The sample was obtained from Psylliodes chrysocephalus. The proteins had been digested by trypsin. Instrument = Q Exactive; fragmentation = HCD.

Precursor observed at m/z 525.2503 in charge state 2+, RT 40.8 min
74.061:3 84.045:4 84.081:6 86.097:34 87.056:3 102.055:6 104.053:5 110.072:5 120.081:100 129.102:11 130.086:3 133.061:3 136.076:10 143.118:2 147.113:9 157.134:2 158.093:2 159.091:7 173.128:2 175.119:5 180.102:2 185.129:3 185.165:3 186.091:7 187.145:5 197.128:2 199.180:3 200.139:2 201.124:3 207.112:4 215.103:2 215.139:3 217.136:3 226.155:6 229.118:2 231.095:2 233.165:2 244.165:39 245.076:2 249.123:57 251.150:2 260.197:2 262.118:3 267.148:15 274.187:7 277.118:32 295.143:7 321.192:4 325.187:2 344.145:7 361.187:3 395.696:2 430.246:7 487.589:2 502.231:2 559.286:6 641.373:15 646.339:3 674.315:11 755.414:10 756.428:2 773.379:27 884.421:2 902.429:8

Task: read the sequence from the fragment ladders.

Taking the precursor at m/z 525.2503 with its charge of 2+, we get a neutral mass of 1048.486 Da.

y-ion ladder, read starting at the C-terminus, from H2O plus a proton (19.018):
y1 147.113: +128.095 = K
y2 244.165: +97.052 = P
y3 430.246: +186.081 = W
y4 559.286: +129.040 = E
y5 674.315: +115.029 = D
y6 773.379: +99.064 = V
y7 902.429: +129.050 = E
Last y -> MH+ (whole peptide): 147.06 = F

Matched peptide: FEVDEWPK. Calculated mass: 1048.487 Da.

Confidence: almost certain, 99%
Matched peaks: 84.045 imm. E-H2O; 84.081 imm. K-NH3; 102.055 imm. E; 120.081 imm. F; 129.102 y1-H2O; 130.086 y1-NH3; 147.113 y1; 159.091 imm. W; 201.124 internal-EV-CO; 215.103 internal-VD; 226.155 y2-H2O; 229.118 internal-EV; 244.165 y2; 245.076 internal-DE; 249.123 a2; 277.118 b2; 344.145 internal-EVD; 430.246 y3; 559.286 y4; 674.315 y5; 773.379 y6; 884.421 y7-H2O; 902.429 y7